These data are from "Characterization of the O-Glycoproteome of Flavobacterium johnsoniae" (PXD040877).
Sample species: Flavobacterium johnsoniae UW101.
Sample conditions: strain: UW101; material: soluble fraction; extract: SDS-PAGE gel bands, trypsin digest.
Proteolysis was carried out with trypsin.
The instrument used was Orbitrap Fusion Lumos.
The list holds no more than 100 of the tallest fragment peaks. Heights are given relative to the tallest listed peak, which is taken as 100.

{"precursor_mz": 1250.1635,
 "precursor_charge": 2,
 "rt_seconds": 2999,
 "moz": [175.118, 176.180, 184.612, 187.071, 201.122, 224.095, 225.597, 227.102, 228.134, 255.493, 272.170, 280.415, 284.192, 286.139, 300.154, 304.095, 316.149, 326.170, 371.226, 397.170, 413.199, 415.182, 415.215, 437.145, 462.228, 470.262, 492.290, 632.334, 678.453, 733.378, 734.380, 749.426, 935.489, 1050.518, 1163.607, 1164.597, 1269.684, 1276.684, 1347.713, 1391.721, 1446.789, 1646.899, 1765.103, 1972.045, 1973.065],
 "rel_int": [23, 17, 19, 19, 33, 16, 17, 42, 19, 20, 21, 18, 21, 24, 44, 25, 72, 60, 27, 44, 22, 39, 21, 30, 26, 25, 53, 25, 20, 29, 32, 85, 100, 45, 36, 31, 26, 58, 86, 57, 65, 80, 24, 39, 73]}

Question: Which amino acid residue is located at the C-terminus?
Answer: R, that is, arginine.

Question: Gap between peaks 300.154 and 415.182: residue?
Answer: The separation is 115.028, consistent with aspartate (D) at residue mass 115.027.

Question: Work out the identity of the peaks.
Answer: 175.118 (y1 +R) | 492.290 (y4 +GFL) | 749.426 (y6 +KE) | 935.489 (y8 +AD) | 1050.518 (y9 +D) | 1163.607 (y10 +L) | 1276.684 (y11 +I) | 1347.713 (y12 +A) | 1446.789 (y13 +V) | 1646.899 (y15 +SL) | 187.071 (b2 +EG) | 300.154 (b3 +L) | 415.182 (b4 +D) | 397.170 (b4-18) | 201.122 (int. SL) | 227.102 (int. PE) | 286.139 (int. GLD) | 316.149 (int. EVS) | 326.170 (int. DLP) | 371.226 (int. SLVA) | 413.199 (int. PEVS)

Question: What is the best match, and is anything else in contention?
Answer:
1. EGLDLPEVSLVAILDADKEGFLR [very strong]

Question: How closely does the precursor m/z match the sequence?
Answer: -5.7 ppm, based on a calculated m/z of 1250.1707.